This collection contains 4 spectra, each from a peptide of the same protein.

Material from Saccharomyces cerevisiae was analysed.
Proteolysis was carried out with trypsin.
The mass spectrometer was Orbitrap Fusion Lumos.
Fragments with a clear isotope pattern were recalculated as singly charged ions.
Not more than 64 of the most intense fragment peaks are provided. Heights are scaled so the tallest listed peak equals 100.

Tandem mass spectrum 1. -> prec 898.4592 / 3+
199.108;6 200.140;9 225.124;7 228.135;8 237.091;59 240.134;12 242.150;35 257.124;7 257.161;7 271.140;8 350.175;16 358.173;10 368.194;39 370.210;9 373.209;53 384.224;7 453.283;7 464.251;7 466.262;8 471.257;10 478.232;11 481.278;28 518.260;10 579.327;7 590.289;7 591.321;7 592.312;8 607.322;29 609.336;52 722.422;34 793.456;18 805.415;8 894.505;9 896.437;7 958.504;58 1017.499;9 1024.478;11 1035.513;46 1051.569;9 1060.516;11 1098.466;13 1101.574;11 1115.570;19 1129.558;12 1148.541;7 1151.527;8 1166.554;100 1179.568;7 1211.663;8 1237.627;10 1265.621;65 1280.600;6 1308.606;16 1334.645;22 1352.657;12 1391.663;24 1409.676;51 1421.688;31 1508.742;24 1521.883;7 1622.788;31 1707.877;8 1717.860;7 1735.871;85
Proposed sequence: LQVEHPTTEMVSGVNLPAAQLQIAM(ox) [99%]
Assigned peaks:
* 237.091 = y2
* 350.175 = y3
* 478.232 = y4
* 591.321 = y5
* 958.504 = y9
* 242.150 = b2
* 607.322 = b5
* 805.415 = b7
* 1035.513 = b9
* 518.260 = b9 2+
* 1166.554 = b10
* 1265.621 = b11
* 1352.657 = b12
* 1409.676 = b13
* 1508.742 = b14
* 1622.788 = b15
* 1735.871 = b16
* 894.505 = y9-CH4SO
* 225.124 = b2-NH3
* 590.289 = b5-NH3
* 1017.499 = b9-H2O
* 1148.541 = b10-H2O
* 1334.645 = b12-H2O
* 1391.663 = b13-H2O
* 1717.860 = b16-H2O
* 579.327 = a5
* 1237.627 = a11
* 1707.877 = a16
* 199.108 = PT internal
* 200.140 = QV-CO internal
* 228.135 = QV internal
* 240.134 = PAA internal
* 271.140 = GVN internal
* 358.173 = SGVN internal
* 368.194 = PAAQ internal
* 370.210 = QLQ internal
* 384.224 = GVNL internal
* 481.278 = PAAQL internal
* 609.336 = PAAQLQ internal

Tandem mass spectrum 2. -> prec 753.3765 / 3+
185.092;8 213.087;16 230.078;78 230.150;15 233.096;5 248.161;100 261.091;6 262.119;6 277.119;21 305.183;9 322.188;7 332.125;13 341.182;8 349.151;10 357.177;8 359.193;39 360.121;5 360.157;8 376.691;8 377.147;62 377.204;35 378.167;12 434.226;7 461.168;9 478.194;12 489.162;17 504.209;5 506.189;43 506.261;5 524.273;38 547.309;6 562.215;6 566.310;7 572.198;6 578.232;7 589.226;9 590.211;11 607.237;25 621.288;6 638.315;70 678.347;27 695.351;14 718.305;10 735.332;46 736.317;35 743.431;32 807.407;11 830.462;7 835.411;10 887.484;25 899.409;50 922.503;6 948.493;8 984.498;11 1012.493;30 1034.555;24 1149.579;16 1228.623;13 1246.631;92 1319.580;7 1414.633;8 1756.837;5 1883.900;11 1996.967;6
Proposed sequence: HALPFEGM(ox)LPDFGSPVIEGTK [99%]
Assigned peaks:
* 248.161 = y2
* 305.183 = y3
* 434.226 = y4
* 547.309 = y5
* 743.431 = y7
* 830.462 = y8
* 887.484 = y9
* 1034.555 = y10
* 1149.579 = y11
* 1246.631 = y12
* 322.188 = b3
* 566.310 = b5
* 695.351 = b6
* 376.691 = b7 2+
* 899.409 = b8
* 1012.493 = b9
* 230.150 = y2-H2O
* 1228.623 = y12-H2O
* 835.411 = b8-CH4SO
* 948.493 = b9-CH4SO
* 984.498 = a9
* 341.182 = GSPV internal
* 360.157 = PDF internal
* 504.209 = PDFGS internal
* 578.232 = PFEGM(ox) internal

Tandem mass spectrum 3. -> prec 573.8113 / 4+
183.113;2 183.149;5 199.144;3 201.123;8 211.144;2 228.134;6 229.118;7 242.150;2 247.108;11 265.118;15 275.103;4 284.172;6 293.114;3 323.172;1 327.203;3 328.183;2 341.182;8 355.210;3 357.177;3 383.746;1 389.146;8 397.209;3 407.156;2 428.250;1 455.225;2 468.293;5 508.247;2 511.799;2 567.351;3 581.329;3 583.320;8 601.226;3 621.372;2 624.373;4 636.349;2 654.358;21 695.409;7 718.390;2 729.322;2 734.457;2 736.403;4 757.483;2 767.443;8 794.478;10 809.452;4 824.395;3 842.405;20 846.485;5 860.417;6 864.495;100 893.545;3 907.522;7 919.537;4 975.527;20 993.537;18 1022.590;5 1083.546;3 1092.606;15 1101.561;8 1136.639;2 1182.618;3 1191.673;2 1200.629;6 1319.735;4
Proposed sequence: EYNPDKLLGAVVEPLADIAHK [99%]
Assigned peaks:
* 284.172 = y2
* 355.210 = y3
* 468.293 = y4
* 583.320 = y5
* 654.358 = y6
* 767.443 = y7
* 864.495 = y8
* 993.537 = y9
* 1092.606 = y10
* 1191.673 = y11
* 1319.735 = y13
* 293.114 = b2
* 407.156 = b3
* 860.417 = b7
* 1101.561 = b10
* 1200.629 = b11
* 636.349 = y6-H2O
* 846.485 = y8-H2O
* 975.527 = y9-H2O
* 275.103 = b2-H2O
* 389.146 = b3-H2O
* 601.226 = b5-H2O
* 729.322 = b6-H2O
* 842.405 = b7-H2O
* 1083.546 = b10-H2O
* 1182.618 = b11-H2O
* 265.118 = a2
* 183.149 = PL-CO internal
* 199.144 = VV internal
* 201.123 = VE-CO internal
* 211.144 = PL internal
* 228.134 = GAV internal
* 229.118 = VE internal
* 242.150 = LGA internal
* 327.203 = GAVV internal
* 341.182 = PDK internal
* 397.209 = PLAD internal
* 455.225 = NPDK internal
* 567.351 = PDKLL internal
* 581.329 = PLADIA internal
* 624.373 = PDKLLG internal

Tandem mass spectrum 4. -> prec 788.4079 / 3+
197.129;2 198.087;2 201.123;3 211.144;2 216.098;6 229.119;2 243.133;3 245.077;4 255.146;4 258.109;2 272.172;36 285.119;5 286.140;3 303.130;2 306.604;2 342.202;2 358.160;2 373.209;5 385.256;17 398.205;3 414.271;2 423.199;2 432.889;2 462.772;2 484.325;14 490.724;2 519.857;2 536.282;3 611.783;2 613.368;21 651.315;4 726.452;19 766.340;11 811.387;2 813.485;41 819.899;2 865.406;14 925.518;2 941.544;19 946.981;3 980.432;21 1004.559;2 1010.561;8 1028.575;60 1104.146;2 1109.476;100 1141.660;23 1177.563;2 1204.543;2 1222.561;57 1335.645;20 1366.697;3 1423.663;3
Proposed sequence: AVDHLDDVDEILSQSLEVIPR [99%]
Assigned peaks:
* 272.172 = y2
* 385.256 = y3
* 484.325 = y4
* 613.368 = y5
* 726.452 = y6
* 813.485 = y7
* 941.544 = y8
* 1028.575 = y9
* 1141.660 = y10
* 286.140 = b3
* 423.199 = b4
* 536.282 = b5
* 651.315 = b6
* 766.340 = b7
* 865.406 = b8
* 980.432 = b9
* 490.724 = b9 2+
* 1109.476 = b10
* 1222.561 = b11
* 611.783 = b11 2+
* 1335.645 = b12
* 255.146 = y2-NH3
* 1010.561 = y9-H2O
* 1204.543 = b11-H2O
* 198.087 = SQ-H2O internal
* 201.123 = LS internal
* 211.144 = IP internal
* 216.098 = SQ internal
* 229.119 = LD internal
* 243.133 = EI internal
* 245.077 = DE internal
* 285.119 = SQS-H2O internal
* 303.130 = SQS internal
* 342.202 = LEV internal
* 358.160 = DEI internal

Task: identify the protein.
Acetyl-CoA carboxylase (ACC1, Q00955).